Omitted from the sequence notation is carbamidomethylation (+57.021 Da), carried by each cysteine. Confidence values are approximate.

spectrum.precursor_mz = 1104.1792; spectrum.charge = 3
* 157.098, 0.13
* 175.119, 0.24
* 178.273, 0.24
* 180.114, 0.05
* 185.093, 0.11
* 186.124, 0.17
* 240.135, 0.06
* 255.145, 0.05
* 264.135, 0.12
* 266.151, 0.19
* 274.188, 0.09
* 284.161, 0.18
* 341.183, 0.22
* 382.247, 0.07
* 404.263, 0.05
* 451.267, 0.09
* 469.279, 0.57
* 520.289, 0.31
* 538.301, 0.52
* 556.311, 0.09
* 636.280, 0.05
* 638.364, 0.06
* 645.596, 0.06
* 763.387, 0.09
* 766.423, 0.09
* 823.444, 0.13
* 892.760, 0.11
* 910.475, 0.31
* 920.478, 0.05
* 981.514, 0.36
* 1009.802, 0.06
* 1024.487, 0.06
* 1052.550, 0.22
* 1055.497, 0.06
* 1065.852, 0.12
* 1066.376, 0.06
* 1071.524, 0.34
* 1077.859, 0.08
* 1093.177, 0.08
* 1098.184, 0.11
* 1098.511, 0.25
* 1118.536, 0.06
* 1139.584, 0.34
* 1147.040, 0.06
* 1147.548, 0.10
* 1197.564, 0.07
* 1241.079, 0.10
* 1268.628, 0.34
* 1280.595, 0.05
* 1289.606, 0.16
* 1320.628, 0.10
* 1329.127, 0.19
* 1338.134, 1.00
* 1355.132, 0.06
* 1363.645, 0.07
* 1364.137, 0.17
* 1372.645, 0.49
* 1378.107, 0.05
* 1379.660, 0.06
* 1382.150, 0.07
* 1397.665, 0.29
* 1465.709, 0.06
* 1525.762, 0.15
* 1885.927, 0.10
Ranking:
* SPVGKS[Phospho]PPSTGSTYGSSQKEESAASGGAAYTKR	80%
* SPVGKSPPS[Phospho]TGSTYGSSQKEESAASGGAAYTKR	15%
Observed mass: 3309.516 Da
Fragment ions for the first candidate:
- a2, 157.10
- y1, 175.12
- b2, 185.09
- GK internal, 186.12
- b3-H2O, 266.15
- b3, 284.16
- b4, 341.18
- PVGK internal, 382.25
- y3, 404.26
- b5-H2O, 451.27
- b5, 469.28
- b6-H3PO4, 538.30
- b6, 636.28
- y5, 638.36
- y15++, 763.39
- y7, 766.42
- y8, 823.44
- y9, 910.48
- b10-H3PO4, 920.48
- y10, 981.51
- y30+++, 1009.80
- y20++, 1024.49
- y11, 1052.55
- precursor-H3PO4+++, 1071.52
- precursor-H2O+++, 1098.18
- precursor-NH3+++, 1098.51
- y22++, 1118.54
- y12, 1139.58
- y23++, 1147.04
- y23++ iso1, 1147.55
- y24++, 1197.56
- y25++, 1241.08
- y13, 1268.63
- y26-H2O++, 1280.60
- y26++, 1289.61
- y27-H2O++, 1329.13
- y27++, 1338.13
- y14-H2O, 1379.66
- y14, 1397.67
- y15, 1525.76

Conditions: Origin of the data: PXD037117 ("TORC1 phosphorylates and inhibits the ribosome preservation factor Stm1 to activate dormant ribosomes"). Species in the dataset: Saccharomyces cerevisiae and Homo sapiens. Sample details: extract: phosphopeptides (Fe(III)-IMAC enrichment). Spectrometer: Orbitrap Fusion Lumos.